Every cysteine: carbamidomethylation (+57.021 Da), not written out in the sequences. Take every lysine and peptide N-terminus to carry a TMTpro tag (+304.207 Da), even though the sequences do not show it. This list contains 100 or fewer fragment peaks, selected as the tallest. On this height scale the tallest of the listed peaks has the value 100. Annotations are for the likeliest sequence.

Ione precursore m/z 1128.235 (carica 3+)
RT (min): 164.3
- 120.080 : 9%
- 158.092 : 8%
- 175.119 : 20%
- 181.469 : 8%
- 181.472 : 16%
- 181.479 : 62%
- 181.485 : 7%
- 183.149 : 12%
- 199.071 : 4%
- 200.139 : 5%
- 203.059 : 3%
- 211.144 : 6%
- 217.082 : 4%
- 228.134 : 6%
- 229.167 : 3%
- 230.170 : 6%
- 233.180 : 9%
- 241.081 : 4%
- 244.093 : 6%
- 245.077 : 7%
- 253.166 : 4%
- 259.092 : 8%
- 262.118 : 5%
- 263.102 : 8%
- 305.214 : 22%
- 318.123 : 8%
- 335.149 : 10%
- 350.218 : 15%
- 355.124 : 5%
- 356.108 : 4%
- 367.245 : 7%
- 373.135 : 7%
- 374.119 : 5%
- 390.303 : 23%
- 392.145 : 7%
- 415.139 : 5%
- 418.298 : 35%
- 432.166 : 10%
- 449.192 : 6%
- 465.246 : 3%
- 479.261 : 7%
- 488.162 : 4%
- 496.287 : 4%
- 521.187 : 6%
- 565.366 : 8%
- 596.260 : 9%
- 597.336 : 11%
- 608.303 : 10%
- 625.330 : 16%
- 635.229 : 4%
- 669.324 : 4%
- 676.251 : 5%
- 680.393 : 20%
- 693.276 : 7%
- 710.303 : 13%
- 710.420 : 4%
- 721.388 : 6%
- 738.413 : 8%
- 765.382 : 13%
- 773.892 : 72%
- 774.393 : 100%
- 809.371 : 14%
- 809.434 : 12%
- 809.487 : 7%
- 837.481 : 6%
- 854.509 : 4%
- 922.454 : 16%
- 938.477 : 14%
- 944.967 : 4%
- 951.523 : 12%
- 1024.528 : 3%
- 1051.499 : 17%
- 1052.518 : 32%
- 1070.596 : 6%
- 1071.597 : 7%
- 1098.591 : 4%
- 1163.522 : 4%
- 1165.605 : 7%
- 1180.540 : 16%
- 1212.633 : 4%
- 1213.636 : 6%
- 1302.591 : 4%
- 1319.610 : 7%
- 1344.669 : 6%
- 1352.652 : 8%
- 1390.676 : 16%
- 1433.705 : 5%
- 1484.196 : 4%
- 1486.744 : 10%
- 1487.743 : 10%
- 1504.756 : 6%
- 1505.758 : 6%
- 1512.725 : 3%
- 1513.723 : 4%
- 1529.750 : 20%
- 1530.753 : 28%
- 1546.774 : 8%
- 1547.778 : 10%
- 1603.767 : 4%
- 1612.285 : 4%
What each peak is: 175.12 y1 | 335.15 y2 | 449.19 y3 | 596.26 y4 | 710.30 y5 | 809.37 y6 | 922.45 y7 | 1051.50 y8 | 1180.54 y9 | 1546.77 y12 | 773.89 y12++ | 944.97 y15++ | 418.30 b1 | 565.37 b2 | 680.39 b3 | 809.43 b4 | 938.48 b5 | 1052.52 b6 | 1165.61 b7 | 158.09 y1-NH3 | 318.12 y2-NH3 | 432.17 y3-NH3 | 693.28 y5-NH3 | 1163.52 y9-NH3 | 1319.61 y10-NH3 | 1529.75 y12-NH3 | 765.38 y12-NH3++ | 390.30 a1 | 1024.53 a6 | 183.15 int. PL-CO | 199.07 int. SE-H2O | 200.14 int. NI-CO | 211.14 int. PL | 217.08 int. SE | 228.13 int. NI | 241.08 int. EE-H2O | 244.09 int. EN | 245.08 int. DE | 259.09 int. EE | 262.12 int. NF | 263.10 int. FD | 355.12 int. EEN-H2O | 356.11 int. DEE-H2O | 367.25 int. PLR | 373.14 int. EEN | 374.12 int. DEE | 392.15 int. FDE | 488.16 int. DEEN | 496.29 int. PLRE | 521.19 int. FDEE | 625.33 int. PLREE | 738.41 int. PLREEI | 120.08 imm F | 305.21 tag ion | 774.39 y12++ iso1 | 1530.75 y12-NH3 iso1 | 1547.78 y12 iso1
Sequence: IFDEENILSELNDPLREEIVNFNCR
Certainty: 99%
Lower-ranked matches: none in contention
Theoretical neutral mass: 3381.6836 Da | Explained intensity: 69% | Bond coverage: 18 of 24 | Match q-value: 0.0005 | Organism: Mus musculus | Observed mass: 3381.683 Da

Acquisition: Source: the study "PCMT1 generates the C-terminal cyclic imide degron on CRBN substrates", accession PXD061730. The study covers Homo sapiens and Mus musculus. Conditions of this sample: run type: fraction series; material: hippocampus; tmt channels: wild type and Crbn knockout mice (4 each); fraction: 7. Proteins were digested with trypsin. Which instrument and fragmentation? Orbitrap Eclipse and HCD.